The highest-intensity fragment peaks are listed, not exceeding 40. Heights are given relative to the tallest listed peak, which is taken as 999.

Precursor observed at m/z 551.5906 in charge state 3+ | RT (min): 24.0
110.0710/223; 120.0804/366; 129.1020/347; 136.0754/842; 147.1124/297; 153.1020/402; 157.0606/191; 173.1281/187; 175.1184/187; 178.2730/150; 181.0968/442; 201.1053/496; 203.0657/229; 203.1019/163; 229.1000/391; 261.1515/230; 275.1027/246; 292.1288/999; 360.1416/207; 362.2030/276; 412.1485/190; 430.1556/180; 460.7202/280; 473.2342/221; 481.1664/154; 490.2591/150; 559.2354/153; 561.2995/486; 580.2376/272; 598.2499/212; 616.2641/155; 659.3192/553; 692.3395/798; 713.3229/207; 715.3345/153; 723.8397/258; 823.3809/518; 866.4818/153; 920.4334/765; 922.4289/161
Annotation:
129.10,y1-H2O
147.11,y1
203.07,b2
360.14,int PMM
362.20,y3
430.16,b5-H2O
460.72,y8 2+
473.23,y4-NH3
490.26,y4
559.24,int PMMAQ
561.30,y5
692.34,y6
823.38,y7
920.43,y8
Putative peptide: SDGSTVSVPMMAQTNK - firm
Modifications: none | Precursor mass error: -2.8 ppm | Intensity explained: 38% | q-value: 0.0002 | Protein match: Plasminogen activator inhibitor 1 (SERPINE1, P05121) | Residues: 215-230 | Neutral mass: 1651.750 Da | Order not fixed by the main ion series: S1-D2, G3-V8, T14-N15

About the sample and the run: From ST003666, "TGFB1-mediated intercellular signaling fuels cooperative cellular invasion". The sample is from Homo sapiens. Sample conditions: material: conditioned medium; strain: follower subpopulation. Enzyme: trypsin. Setup: Thermo Orbitrap Fusion Lumos Tribrid, HCD.